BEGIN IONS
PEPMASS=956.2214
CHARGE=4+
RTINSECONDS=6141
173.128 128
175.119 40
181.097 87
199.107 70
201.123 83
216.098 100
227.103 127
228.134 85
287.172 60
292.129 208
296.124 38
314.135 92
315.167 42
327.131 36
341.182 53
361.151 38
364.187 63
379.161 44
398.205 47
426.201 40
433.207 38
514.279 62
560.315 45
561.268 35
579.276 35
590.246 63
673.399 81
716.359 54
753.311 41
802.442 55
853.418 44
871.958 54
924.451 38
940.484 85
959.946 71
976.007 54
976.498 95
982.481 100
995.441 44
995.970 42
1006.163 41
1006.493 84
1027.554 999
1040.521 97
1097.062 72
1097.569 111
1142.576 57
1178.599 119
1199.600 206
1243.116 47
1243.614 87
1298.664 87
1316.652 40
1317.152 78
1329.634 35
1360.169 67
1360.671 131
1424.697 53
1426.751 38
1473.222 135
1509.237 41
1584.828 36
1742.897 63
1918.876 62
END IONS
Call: SLYQSAGVAPESFEYIEAHGTGTKVGDPQELNGITR (99%)
Formula: C167H257N45O58
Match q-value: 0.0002
Source protein: Fatty acid synthase (FASN, P49327)
Precursor neutral mass: 3820.856 Da
Residues whose order the peaks leave open: S1-L2, Q4-S5, A6-V8, G20-T21, G22-T23, P28-Q29, N32-T35
Explained peaks: y1 = 175.119 | y5 = 560.315 | y6 = 673.399 | y7 = 802.442 | y9 = 1027.554 | y9++ = 514.279 | y10 = 1142.576 | y11 = 1199.600 | y12 = 1298.664 | y13 = 1426.751 | y15 = 1584.828 | y17 = 1742.897 | y17++ = 871.958 | y18++ = 940.484 | y19++ = 976.007 | y20++ = 1040.521 | y21++ = 1097.062 | y22++ = 1178.599 | y23++ = 1243.116 | y24++ = 1316.652 | y25++ = 1360.169 | y26++ = 1424.697 | y27++ = 1473.222 | y27+++ = 982.481 | y28+++ = 1006.163 | b2 = 201.123 | b3 = 364.187 | b5 = 579.276 | b5-H2O = 561.268 | a2 = 173.128 | int PE-CO = 199.107 | int QS = 216.098 | int PE = 227.103 | int LN = 228.134 | int GTK = 287.172 | int YQ = 292.129 | int PES-H2O = 296.124 | int PES = 314.135 | int SAGV = 315.167 | int YQS-H2O = 361.151 | int YQS = 379.161 | int PESFE = 590.246 | int PESFEY = 753.311 | y28+++ isotope = 1006.493 | y21++ isotope = 1097.569 | y23++ isotope = 1243.614 | y24++ isotope = 1317.152 | y25++ isotope = 1360.671

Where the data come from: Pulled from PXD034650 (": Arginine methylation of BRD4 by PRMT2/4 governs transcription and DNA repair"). Sample from Homo sapiens. Myc-BRD4 immunoprecipitated from transfected HEK293T, SDS-PAGE band excised, in-gel trypsin digestion; nanoLC C18 (50 cm) 180 min gradient on Orbitrap Fusion Lumos, DDA with alternating HCD/ETD. Recorded for this sample: strain: HEK293T; material: Myc-BRD4 immunoprecipitate gel band; genotype: overexpression of Myc-BRD4. Digestion enzyme: trypsin. Mass spectrometer: Orbitrap Fusion Lumos. Fragmentation method: HCD.